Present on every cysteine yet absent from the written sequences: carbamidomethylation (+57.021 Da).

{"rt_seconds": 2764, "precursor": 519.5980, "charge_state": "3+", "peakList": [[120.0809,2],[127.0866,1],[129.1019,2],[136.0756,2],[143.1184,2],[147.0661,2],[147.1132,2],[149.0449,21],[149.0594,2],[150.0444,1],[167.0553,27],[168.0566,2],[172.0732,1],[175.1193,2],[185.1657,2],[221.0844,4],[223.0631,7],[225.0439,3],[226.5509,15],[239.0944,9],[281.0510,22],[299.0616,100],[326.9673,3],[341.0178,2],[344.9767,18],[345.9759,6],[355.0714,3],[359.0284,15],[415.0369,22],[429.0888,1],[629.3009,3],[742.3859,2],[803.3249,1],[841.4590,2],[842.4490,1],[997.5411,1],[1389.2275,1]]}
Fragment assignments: 175.1193 (y1), 629.3009 (y5), 742.3859 (y6), 841.4590 (y7), 997.5411 (y9), 172.0732 (b3), 120.0809 (imm. F)
Candidate sequences:
* GGGGPSFGVVIESTHR [90%]
Molecular formula: C67H105N21O22 | Calculated mass: 1555.7743 Da | Share of listed intensity explained: 4% | Backbone bonds with an ion: 6 of 15 | Residues the ladder does not order: G4-F7, G8-V9, E12-H15

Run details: The sample was prepared from Fomitopsis pinicola. The protease here was trypsin. The experiment used Orbitrap Exploris 480 as its mass spectrometer.